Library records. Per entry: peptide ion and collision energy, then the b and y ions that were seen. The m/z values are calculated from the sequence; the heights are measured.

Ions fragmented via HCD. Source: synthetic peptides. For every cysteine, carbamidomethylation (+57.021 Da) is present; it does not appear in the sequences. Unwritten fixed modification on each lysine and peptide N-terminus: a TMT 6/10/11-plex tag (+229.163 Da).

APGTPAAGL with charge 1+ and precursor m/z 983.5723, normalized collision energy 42
(132.102 6) (y1)
(189.123 12) (y2)
(260.160 6) (y3)
(301.207 100) (b1)
(331.198 3) (y4)
(398.260 7) (b2)
(428.250 17) (y5)
(455.282 27) (b3)
(556.329 15) (b4)
(683.372 1) (y8)
(724.419 3) (b6)

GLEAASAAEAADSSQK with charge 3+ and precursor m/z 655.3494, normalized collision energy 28
(376.276 94) (y1)
(504.334 68) (y2)
(591.366 72) (y3)
(600.355 19) (b4)
(671.393 44) (b5)
(678.398 69) (y4)
(758.425 34) (b6)
(793.425 100) (y5)
(829.462 56) (b7)
(864.462 69) (y6)
(900.499 37) (b8)
(935.500 28) (y7)
(1029.541 35) (b9)
(1064.542 12) (y8)
(1100.578 16) (b10)
(1171.616 12) (b11)

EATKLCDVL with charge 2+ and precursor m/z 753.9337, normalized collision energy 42
(231.170 11) (y2)
(359.213 52) (b1)
(430.250 30) (b2)
(444.781 19) (b4^2)
(501.323 11) (b5^2)
(531.298 23) (b3)
(581.339 11) (b6^2)
(638.852 100) (b7^2)
(688.386 5) (b8^2)
(888.555 3) (b4)
(976.570 6) (y6)
(1077.618 3) (y7)
(1148.655 5) (y8)

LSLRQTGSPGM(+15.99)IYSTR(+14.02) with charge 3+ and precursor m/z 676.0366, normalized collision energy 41
(189.135 100) (y1)
(290.182 18) (y2)
(343.254 29) (b1)
(350.239 37) (b4^2)
(377.214 17) (y3)
(414.269 5) (b5^2)
(430.286 41) (b2)
(464.793 4) (b6^2)
(477.739 3) (y8^2)
(493.303 10) (b7^2)
(536.819 31) (b8^2)
(540.278 36) (y4)
(543.370 32) (b3)
(585.346 2) (b9^2)
(613.856 73) (b10^2)
(653.362 29) (y5)
(687.374 25) (b11^2)
(699.471 8) (b4)
(743.916 3) (b12^2)
(857.419 4) (y7)
(1072.631 7) (b8)
(1226.705 4) (b10)

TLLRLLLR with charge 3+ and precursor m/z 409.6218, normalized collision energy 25
(175.119 60) (y1)
(288.203 21) (y2)
(331.218 11) (b1)
(335.740 4) (y5^2)
(357.247 60) (b4^2)
(401.287 38) (y3)
(413.789 15) (b5^2)
(444.302 63) (b2)
(448.824 8) (y7^2)
(470.331 49) (b6^2)
(514.371 65) (y4)
(526.873 100) (b7^2)
(557.386 21) (b3)